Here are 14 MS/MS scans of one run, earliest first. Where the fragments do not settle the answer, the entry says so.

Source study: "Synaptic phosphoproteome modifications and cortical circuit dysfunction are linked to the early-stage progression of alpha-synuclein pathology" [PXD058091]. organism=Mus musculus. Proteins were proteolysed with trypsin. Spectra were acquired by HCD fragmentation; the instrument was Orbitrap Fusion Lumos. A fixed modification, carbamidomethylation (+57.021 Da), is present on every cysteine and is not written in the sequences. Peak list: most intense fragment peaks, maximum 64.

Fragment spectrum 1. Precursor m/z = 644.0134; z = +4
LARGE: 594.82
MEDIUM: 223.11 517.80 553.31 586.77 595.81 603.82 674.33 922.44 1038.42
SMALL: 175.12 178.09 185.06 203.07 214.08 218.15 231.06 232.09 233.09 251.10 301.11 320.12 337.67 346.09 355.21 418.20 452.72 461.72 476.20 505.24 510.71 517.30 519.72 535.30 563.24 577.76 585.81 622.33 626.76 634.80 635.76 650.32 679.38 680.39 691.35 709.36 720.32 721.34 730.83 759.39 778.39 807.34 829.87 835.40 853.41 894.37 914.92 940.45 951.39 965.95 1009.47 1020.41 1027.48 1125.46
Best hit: DDDAETGLT(ph)DGEEKEEPKEEEK
Match probability: 90%
Chemical formula: C100H158N25O52P
Labelled peaks:
* 203.07 = a2
* 231.06 = b2
* 346.09 = b3
* 730.83 = y12^2
* 759.39 = y6
* 829.87 = y14-H3PO4^2
* 914.92 = y16-H3PO4^2
* 1020.41 = b18^2

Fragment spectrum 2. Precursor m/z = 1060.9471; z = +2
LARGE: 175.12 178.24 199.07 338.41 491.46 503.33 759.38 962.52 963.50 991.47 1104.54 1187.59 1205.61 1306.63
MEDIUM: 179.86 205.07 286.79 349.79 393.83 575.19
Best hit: ES(ph)SESTNTTIEDEDTKVR
Match probability: 40%
Alternatives: ESSES(ph)TNTTIEDEDTKVR (30%); ESS(ph)ESTNTTIEDEDTKVR (15%); ESSEST(ph)NTTIEDEDTKVR (5%)
The peaks do not settle the modification site.
Labelled peaks, taking the likeliest candidate:
* 175.12 = y1
* 199.07 = b2-H3PO4
* 503.33 = y4
* 991.47 = y8
* 1104.54 = y9
* 1187.59 = y10-H2O
* 1205.61 = y10
* 1306.63 = y11

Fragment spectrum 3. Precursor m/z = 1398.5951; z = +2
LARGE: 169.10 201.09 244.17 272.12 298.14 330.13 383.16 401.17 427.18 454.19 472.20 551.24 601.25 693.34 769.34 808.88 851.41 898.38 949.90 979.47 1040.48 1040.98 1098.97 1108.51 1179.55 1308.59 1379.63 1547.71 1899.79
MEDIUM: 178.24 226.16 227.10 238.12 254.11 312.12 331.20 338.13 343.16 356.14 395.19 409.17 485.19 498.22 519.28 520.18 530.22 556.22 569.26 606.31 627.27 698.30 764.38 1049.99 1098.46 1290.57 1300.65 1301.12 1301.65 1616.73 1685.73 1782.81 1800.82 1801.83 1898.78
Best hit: EAAEAEPAEPSS(ph)PAAEAEGASASSTSSPK
Match probability: 95%
Chemical formula: C110H175N30O53P
Labelled peaks:
* 169.10 = internal PA
* 201.09 = b2
* 226.16 = y2-H2O
* 227.10 = internal EP
* 244.17 = y2
* 254.11 = b3-H2O
* 272.12 = b3
* 298.14 = internal AEP
* 312.12 = internal EAE-H2O
* 330.13 = internal EAE
* 331.20 = y3
* 343.16 = internal AAEA
* 383.16 = b4-H2O
* 395.19 = internal PAEP
* 401.17 = b4
* 427.18 = internal EAEP
* 454.19 = b5-H2O
* 472.20 = b5
* 519.28 = y5
* 520.18 = internal PSS(ph)PA
* 569.26 = internal PAAEAE
* 601.25 = b6
* 606.31 = y6
* 693.34 = y7
* 698.30 = b7
* 764.38 = y8
* 769.34 = b8
* 808.88 = y18-H3PO4^2
* 851.41 = y9
* 898.38 = b9
* 949.90 = y20^2
* 979.47 = y11
* 1098.46 = y23^2
* 1098.97 = y23^2 13C
* 1108.51 = y12
* 1179.55 = y13
* 1290.57 = y14-H2O
* 1308.59 = y14
* 1379.63 = y15
* 1547.71 = y17
* 1616.73 = y18-H3PO4
* 1800.82 = y20-H3PO4
* 1801.83 = y20-H3PO4 13C

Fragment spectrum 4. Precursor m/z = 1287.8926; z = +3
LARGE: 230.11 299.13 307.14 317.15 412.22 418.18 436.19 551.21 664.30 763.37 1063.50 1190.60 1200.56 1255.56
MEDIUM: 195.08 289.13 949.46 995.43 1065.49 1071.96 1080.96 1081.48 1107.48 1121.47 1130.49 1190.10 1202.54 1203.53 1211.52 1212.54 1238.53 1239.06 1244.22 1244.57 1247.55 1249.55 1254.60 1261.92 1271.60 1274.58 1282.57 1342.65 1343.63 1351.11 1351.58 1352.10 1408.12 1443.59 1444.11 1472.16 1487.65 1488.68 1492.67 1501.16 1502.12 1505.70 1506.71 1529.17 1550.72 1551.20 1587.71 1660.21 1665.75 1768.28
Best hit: TQSIYDDKNHRESNS(ph)NQCVYAAHNSVVIDECK
Match probability: 50%
Alternatives: TQSIYDDKNHRES(ph)NSNQCVYAAHNSVVIDECK (45%)
The peaks do not settle the modification site.
Labelled peaks, taking the likeliest candidate:
* 230.11 = b2
* 289.13 = y2-H2O
* 299.13 = b3-H2O
* 307.14 = y2
* 317.15 = b3
* 412.22 = b4-H2O
* 418.18 = y3-H2O
* 436.19 = y3
* 551.21 = y4
* 664.30 = y5
* 763.37 = y6
* 949.46 = y8
* 1063.50 = y9
* 1065.49 = b9
* 1200.56 = y10
* 1202.54 = b10
* 1203.53 = y21-H3PO4^2
* 1211.52 = b20-H3PO4^2
* 1271.60 = y11
* 1282.57 = b22-H3PO4^2
* 1342.65 = y12
* 1351.11 = b23-H3PO4^2
* 1408.12 = b24-H3PO4^2
* 1488.68 = y13-NH3
* 1501.16 = b26-H3PO4^2
* 1505.70 = y13
* 1506.71 = y13 13C

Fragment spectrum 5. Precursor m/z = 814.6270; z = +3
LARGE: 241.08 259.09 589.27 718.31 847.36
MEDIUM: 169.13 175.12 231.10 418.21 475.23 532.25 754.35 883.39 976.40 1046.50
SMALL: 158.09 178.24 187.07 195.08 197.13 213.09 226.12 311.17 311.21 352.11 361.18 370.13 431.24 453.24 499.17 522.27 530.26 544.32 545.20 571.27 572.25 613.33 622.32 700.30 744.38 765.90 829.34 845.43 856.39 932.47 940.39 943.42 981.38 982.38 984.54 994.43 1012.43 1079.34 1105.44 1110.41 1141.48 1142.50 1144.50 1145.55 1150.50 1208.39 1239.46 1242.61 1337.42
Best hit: AGPLGGS(ph)S(ph)YEEEEEEEGGGGGER
Match probability: 65%
Alternatives: AGPLGGS(ph)SY(ph)EEEEEEEGGGGGER (20%); AGPLGGSS(ph)Y(ph)EEEEEEEGGGGGER (15%)
The peaks do not settle the modification site.
Labelled peaks, taking the likeliest candidate:
* 158.09 = y1-NH3
* 175.12 = y1
* 187.07 = internal EG
* 226.12 = b3
* 231.10 = internal EE-CO
* 241.08 = internal EE-H2O
* 259.09 = internal EE
* 361.18 = y3
* 418.21 = y4
* 453.24 = b6
* 475.23 = y5
* 522.27 = b7-H3PO4
* 532.25 = y6
* 571.27 = y7-H2O
* 589.27 = y7
* 700.30 = y8-H2O
* 718.31 = y8
* 829.34 = y9-H2O
* 847.36 = y9
* 976.40 = y10
* 981.38 = b10-H3PO4
* 982.38 = b10-H3PO4 13C
* 1079.34 = b10
* 1105.44 = y11
* 1110.41 = b11-H3PO4
* 1208.39 = b11
* 1239.46 = b12-H3PO4

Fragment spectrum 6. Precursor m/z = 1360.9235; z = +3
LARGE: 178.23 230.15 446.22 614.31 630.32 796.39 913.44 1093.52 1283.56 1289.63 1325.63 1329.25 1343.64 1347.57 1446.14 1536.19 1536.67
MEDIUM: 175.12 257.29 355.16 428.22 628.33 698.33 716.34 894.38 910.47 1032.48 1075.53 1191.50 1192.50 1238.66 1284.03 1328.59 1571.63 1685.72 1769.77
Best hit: TKTDPAPMAPPPRGEEEEEEEEDEPVPEAPS(ph)PTQER
Match probability: 90%
Chemical formula: C167H259N44O71PS
Labelled peaks:
* 175.12 = y1
* 230.15 = b2
* 446.22 = b4
* 614.31 = b6
* 630.32 = y5
* 796.39 = y7-H3PO4
* 894.38 = y7
* 913.44 = b9
* 1093.52 = y10-H3PO4
* 1191.50 = y10
* 1192.50 = y10 13C
* 1289.63 = y12-H3PO4
* 1347.57 = b24^2

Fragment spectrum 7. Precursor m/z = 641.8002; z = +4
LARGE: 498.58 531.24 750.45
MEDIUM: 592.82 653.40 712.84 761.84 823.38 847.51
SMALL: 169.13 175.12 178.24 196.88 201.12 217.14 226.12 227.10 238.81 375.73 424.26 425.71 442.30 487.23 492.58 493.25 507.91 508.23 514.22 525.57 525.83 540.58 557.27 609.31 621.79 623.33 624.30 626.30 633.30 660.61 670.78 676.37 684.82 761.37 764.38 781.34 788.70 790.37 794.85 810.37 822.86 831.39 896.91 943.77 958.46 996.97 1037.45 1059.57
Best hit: T(ph)GIRTDSREDEIS(ph)PPPPNPVVK
Match probability: 45%
Alternatives: TGIRTDS(ph)REDEIS(ph)PPPPNPVVK (30%); TGIRT(ph)DSREDEIS(ph)PPPPNPVVK (15%)
The peaks do not settle the modification site.
Labelled peaks, taking the likeliest candidate:
* 375.73 = y7^2
* 424.26 = y8^2
* 442.30 = y4
* 508.23 = b4
* 557.27 = b10-H3PO4^2
* 621.79 = b11-H3PO4^2
* 653.40 = y6
* 670.78 = b11^2
* 750.45 = y7
* 761.84 = b13-H3PO4^2
* 790.37 = y14-H2O^2
* 810.37 = b14-H3PO4^2
* 847.51 = y8

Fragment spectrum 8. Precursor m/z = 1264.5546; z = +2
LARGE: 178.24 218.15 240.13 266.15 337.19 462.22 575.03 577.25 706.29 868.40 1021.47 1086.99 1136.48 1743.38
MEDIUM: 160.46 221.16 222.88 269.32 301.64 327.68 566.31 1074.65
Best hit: GSLPPAALESSDS(ph)TNTTIEDEDAK
Match probability: 25%
Alternatives: GSLPPAALES(ph)SDSTNTTIEDEDAK (20%); GS(ph)LPPAALESSDSTNTTIEDEDAK (15%); GSLPPAALESS(ph)DSTNTTIEDEDAK (15%); anything else (25%)
The peaks do not settle the modification site.
Labelled peaks, taking the likeliest candidate:
* 218.15 = y2
* 240.13 = b3-H2O
* 266.15 = internal PPA
* 337.19 = b4-H2O
* 462.22 = y4
* 577.25 = y5
* 706.29 = y6
* 1021.47 = y9
* 1086.99 = y21-H3PO4^2

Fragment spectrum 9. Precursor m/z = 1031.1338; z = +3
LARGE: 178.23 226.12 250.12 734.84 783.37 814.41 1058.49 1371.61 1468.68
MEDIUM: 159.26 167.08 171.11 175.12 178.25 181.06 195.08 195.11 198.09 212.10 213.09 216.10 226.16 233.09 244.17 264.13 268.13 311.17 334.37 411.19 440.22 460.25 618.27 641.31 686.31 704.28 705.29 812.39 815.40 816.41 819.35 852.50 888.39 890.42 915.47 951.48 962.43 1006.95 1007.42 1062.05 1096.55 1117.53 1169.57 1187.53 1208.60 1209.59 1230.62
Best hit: KTPQSLEMMAIES(ph)PPPSEPAAAECQSPK
Match probability: 90%
Chemical formula: C127H208N33O48PS3
Labelled peaks:
* 226.16 = y2-H2O
* 244.17 = y2
* 311.17 = internal PAAA
* 411.19 = internal PPSE
* 440.22 = internal PAAAE
* 686.31 = y13^2
* 734.84 = y14^2
* 783.37 = y15^2
* 819.35 = y7
* 890.42 = y8
* 915.47 = b8
* 1058.49 = y10
* 1117.53 = b10
* 1187.53 = y11
* 1230.62 = b11
* 1371.61 = y13
* 1468.68 = y14

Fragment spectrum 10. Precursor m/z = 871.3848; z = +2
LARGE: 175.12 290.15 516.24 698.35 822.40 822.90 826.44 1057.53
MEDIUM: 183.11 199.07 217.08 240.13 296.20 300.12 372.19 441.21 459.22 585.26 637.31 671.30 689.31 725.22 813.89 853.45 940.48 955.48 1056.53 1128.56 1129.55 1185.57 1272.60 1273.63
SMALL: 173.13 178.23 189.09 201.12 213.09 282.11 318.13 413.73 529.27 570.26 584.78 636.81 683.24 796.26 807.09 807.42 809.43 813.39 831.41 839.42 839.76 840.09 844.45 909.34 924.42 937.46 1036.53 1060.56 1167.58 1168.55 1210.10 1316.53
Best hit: (pyro)-QFLSETEKLS(ph)PEDR
Match probability: 99%
Chemical formula: C72H113N18O30P
Labelled peaks:
* 173.13 = internal LS-CO
* 175.12 = y1
* 183.11 = internal LS-H2O
* 189.09 = internal SE-CO
* 199.07 = internal SE-H2O
* 201.12 = internal LS
* 217.08 = internal SE
* 290.15 = y2
* 300.12 = internal SET-H2O
* 318.13 = internal SET
* 372.19 = b3
* 413.73 = y7-H3PO4^2
* 441.21 = b4-H2O
* 459.22 = b4
* 516.24 = y4
* 570.26 = b5-H2O
* 585.26 = y5-H3PO4
* 636.81 = y11-H3PO4^2
* 637.31 = y11-H3PO4^2 13C
* 671.30 = b6-H2O
* 683.24 = y5
* 689.31 = b6
* 698.35 = y6-H3PO4
* 822.40 = p-H3PO4^2
* 826.44 = y7-H3PO4
* 924.42 = y7
* 955.48 = y8-H3PO4
* 1056.53 = y9-H3PO4
* 1057.53 = y9-H3PO4 13C
* 1128.56 = b10-H3PO4
* 1185.57 = y10-H3PO4
* 1272.60 = y11-H3PO4

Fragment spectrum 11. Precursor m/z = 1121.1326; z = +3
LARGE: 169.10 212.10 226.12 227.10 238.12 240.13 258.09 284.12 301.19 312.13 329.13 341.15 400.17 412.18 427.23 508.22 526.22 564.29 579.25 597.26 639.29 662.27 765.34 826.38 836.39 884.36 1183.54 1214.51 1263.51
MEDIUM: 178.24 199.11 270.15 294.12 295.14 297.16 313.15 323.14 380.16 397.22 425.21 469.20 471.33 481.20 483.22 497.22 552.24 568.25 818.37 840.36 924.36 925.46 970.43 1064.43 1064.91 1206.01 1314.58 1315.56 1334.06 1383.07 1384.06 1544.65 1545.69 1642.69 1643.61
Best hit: GGPEGGAAPAAPCAAGSGPADTEMEEVFDHGS(ph)PGK
Match probability: 90%
Chemical formula: C136H206N39O55PS2
Labelled peaks:
* 169.10 = internal AP
* 199.11 = internal PE-CO
* 212.10 = b3
* 226.12 = internal GPA
* 227.10 = internal PE
* 240.13 = internal AAP
* 258.09 = internal PC
* 284.12 = internal GPE
* 297.16 = internal GAAP
* 301.19 = y3
* 313.15 = a4
* 323.14 = b4-H2O
* 329.13 = internal APC
* 341.15 = b4
* 380.16 = b5-H2O
* 400.17 = internal AAPC
* 412.18 = internal PEGGA
* 427.23 = y5-H3PO4
* 483.22 = internal PEGGAA
* 497.22 = internal PAAPC
* 508.22 = b7-H2O
* 526.22 = b7
* 564.29 = y6-H3PO4
* 568.25 = internal PAAPCA
* 579.25 = b8-H2O
* 597.26 = b8
* 662.27 = y6
* 765.34 = b10
* 818.37 = b11-H2O
* 826.38 = y8-H3PO4
* 836.39 = b11
* 924.36 = y8
* 925.46 = y9-H3PO4
* 1183.54 = y11-H3PO4
* 1214.51 = y24-H3PO4^2
* 1263.51 = y24^2
* 1314.58 = y12-H3PO4
* 1334.06 = y27-H3PO4^2
* 1383.07 = y27^2
* 1544.65 = y14-H3PO4

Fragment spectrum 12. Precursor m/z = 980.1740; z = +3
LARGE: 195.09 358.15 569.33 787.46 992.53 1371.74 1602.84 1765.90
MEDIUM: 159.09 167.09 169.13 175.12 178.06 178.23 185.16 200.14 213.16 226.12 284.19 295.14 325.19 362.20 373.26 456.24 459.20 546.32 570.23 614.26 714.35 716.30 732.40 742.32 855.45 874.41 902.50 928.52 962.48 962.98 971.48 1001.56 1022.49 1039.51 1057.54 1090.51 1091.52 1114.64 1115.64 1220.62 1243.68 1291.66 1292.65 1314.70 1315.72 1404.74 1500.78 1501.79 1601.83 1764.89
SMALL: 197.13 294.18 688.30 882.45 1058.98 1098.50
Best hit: VIADNVKDWS(ph)KVVLAYEPVWAIGTGK
Match probability: 90%
Chemical formula: C134H209N32O40P
Labelled peaks:
* 159.09 = imm(W)
* 185.16 = a2
* 213.16 = b2
* 284.19 = b3
* 362.20 = y4
* 456.24 = y9-NH3^2
* 546.32 = y6
* 732.40 = y7
* 855.45 = b8
* 928.52 = y9
* 1091.52 = y19-NH3^2
* 1220.62 = y11
* 1291.66 = y12
* 1292.65 = y12 13C
* 1314.70 = y24-H3PO4^2
* 1404.74 = y13
Probable co-eluting peptide: GHYTEGAELVDSVLDVVR, 2+, precursor 979.99. Ions: y1 175.12, b2 195.09, b3 358.15, y3 373.26, b4 459.20, b7 716.30, y7 787.46, y8 902.50, y9 1001.56, y10 1114.64, y11 1243.68, y13 1371.74, y14 1500.78, y15 1601.83, y16 1764.89

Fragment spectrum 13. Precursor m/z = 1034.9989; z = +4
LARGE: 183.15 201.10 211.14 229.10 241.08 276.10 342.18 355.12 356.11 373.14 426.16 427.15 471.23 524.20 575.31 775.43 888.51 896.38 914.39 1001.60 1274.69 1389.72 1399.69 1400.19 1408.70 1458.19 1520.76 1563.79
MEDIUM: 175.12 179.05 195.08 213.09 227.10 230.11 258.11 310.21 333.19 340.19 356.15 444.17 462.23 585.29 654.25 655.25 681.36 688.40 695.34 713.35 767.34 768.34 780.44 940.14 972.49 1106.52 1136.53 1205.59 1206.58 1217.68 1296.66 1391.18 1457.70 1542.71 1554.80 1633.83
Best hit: QEDAPMIEPLVPEETKQS(ph)SGEKLMDGSEILSLLESAR
Match probability: 40%
Alternatives: QEDAPMIEPLVPEETKQSS(ph)GEKLMDGSEILSLLESAR (35%); QEDAPMIEPLVPEET(ph)KQSSGEKLMDGSEILSLLESAR (20%)
The peaks do not settle the modification site.
Labelled peaks, taking the likeliest candidate:
* 175.12 = y1
* 183.15 = internal PL-CO
* 201.10 = internal PM-CO
* 211.14 = internal PL
* 227.10 = internal EP
* 229.10 = internal PM
* 230.11 = a2
* 241.08 = b2-NH3
* 258.11 = b2
* 310.21 = internal PLV
* 333.19 = y3
* 340.19 = internal IEP
* 342.18 = internal PMI
* 355.12 = b3-H2O
* 356.11 = b3-NH3
* 356.15 = internal PEE
* 373.14 = b3
* 426.16 = b4-H2O
* 427.15 = b4-NH3
* 444.17 = b4
* 462.23 = y4
* 471.23 = internal PMIE
* 524.20 = b5-NH3
* 575.31 = y5
* 585.29 = internal PEETK
* 654.25 = b6-H2O
* 681.36 = internal PMIEPL
* 688.40 = y6
* 713.35 = internal PEETKQ
* 767.34 = b7-H2O
* 775.43 = y7
* 888.51 = y8
* 896.38 = b8-H2O
* 914.39 = b8
* 1001.60 = y9
* 1106.52 = b10-H2O
* 1205.59 = b11-H2O
* 1206.58 = b11-NH3
* 1217.68 = y11
* 1274.69 = y12
* 1389.72 = y13
* 1408.70 = y26-H3PO4^2
* 1520.76 = y14

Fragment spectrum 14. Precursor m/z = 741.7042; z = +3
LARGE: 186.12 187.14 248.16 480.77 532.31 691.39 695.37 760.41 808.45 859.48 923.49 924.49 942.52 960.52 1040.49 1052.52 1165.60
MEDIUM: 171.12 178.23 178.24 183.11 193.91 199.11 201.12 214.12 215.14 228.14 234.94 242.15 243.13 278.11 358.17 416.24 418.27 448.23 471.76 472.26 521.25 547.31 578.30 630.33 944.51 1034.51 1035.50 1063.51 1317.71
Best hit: NVVHQLS(ph)VTLEDLYNGITK
Match probability: 99%
Chemical formula: C95H156N25O34P
Labelled peaks:
* 186.12 = a2
* 187.14 = internal TL-CO
* 201.12 = y4-NH3^2
* 214.12 = b2
* 215.14 = internal TL
* 242.15 = internal QL
* 243.13 = internal LE
* 248.16 = y2
* 278.11 = internal YN
* 418.27 = y4
* 480.77 = b9-H3PO4^2
* 521.25 = b9-NH3^2
* 532.31 = y5
* 578.30 = b5
* 691.39 = b6
* 695.37 = y6
* 760.41 = b7-H3PO4
* 808.45 = y7
* 859.48 = b8-H3PO4
* 923.49 = y8
* 924.49 = y8 13C
* 960.52 = b9-H3PO4
* 1034.51 = y9-H2O
* 1035.50 = y9-NH3
* 1040.49 = b9-H2O
* 1052.52 = y9
* 1165.60 = y10